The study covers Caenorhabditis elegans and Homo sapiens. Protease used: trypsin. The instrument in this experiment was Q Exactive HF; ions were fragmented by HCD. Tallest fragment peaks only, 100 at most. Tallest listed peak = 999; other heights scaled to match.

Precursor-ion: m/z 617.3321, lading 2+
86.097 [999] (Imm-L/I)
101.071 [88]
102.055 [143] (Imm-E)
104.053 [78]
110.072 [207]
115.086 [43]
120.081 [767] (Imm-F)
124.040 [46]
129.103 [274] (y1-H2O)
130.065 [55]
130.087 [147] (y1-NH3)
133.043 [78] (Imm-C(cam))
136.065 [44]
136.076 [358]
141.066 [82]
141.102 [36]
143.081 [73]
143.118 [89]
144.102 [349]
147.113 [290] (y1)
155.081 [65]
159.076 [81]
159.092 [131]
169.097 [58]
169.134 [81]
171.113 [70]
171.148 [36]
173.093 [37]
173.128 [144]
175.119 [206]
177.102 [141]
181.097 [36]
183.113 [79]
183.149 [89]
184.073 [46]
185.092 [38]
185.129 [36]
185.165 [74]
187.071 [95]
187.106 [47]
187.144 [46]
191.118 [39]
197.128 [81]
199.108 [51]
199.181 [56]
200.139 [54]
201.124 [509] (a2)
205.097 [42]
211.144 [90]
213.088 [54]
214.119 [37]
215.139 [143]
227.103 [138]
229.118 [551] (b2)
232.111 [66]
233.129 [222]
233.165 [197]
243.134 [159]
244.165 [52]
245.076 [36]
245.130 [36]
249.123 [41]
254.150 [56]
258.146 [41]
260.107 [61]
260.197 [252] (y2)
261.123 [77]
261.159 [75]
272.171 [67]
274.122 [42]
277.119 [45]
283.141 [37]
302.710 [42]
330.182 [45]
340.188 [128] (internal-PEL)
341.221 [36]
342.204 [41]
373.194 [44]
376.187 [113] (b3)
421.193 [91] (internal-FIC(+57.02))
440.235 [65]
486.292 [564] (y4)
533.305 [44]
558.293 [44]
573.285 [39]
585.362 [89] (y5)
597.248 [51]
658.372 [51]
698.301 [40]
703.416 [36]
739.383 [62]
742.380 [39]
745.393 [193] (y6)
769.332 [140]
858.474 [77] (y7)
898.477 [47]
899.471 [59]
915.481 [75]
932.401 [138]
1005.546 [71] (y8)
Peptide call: VEFIC(+57.02)VPELK
Conf.: 0.99
Share of listed intensity explained: 45%; Protein: DRIM domain-containing protein (utp-20, Q19545); Protein positions: 377-386